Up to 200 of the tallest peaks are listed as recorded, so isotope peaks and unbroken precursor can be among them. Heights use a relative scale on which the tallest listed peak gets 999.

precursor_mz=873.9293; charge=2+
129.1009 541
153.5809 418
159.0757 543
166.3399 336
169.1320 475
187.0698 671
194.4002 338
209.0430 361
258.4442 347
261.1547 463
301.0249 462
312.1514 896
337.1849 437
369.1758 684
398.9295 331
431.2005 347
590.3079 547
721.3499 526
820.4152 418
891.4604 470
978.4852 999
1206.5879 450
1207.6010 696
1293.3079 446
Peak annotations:
129.1009 y1-H2O
159.0757 b2
261.1547 y2
312.1514 PVD internal
369.1758 GPVD internal
590.3079 y5
721.3499 y6
820.4152 y7
891.4604 y8
978.4852 y9
1206.5879 y11
Proposed peptides:
  TGEGPVDISAVMTDLNK [high, 99%]
Calculated monoisotopic mass: 1745.8506 Da | Precursor error: -3.7 ppm | Cleavages seen: 8 of 16 | Protein's organism: Nitrospira moscoviensis | Residues the ladder does not order: T1-G2, E3-V6, D7-I8, T13-L15, N16-K17

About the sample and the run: Derived from Nitrospira moscoviensis. Recorded for this sample: run type: fraction series; strain: M-1; genome: NZ_CP011801.1; material: cells; medium: NOB mineral salts medium with nitrite; setting: membrane bioreactor, steady state; extract: soluble protein fraction, high pH reversed-phase fractionated; fraction: high pH fraction 4. Proteins were cut into peptides with trypsin. Spectrometer: Q Exactive.